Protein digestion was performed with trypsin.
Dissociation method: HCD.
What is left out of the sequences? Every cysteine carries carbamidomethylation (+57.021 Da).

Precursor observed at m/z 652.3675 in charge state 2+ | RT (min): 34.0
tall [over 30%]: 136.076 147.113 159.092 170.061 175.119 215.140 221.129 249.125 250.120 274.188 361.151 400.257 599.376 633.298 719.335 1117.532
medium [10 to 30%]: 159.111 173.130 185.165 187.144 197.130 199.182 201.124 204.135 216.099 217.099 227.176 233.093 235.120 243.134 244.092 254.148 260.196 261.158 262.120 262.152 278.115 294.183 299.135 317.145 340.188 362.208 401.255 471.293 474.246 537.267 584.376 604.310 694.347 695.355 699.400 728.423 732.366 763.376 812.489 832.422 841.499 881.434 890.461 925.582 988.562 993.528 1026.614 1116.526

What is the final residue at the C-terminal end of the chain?
Lysine (K).

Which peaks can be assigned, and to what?
147.113 [y1]; 204.135 [y2]; 400.257 [y4]; 471.293 [y5]; 584.376 [y6]; 699.400 [y7]; 812.489 [y8]; 925.582 [y9]; 1026.614 [y10]; 278.115 [b2]; 361.151 [b3-18]; 250.120 [a2]; 254.148 [internal-PVG]; 136.076 [imm(Y)]

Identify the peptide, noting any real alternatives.
- NYTIIDIAPVGK, 99%
Apparently also in the isolation window: TNTFIEPLEIK (2+), giving 216.099 [b2]; 260.196 [y2]; 317.145 [b3]; 599.376 [y5]; 728.423 [y6]; 841.499 [y7]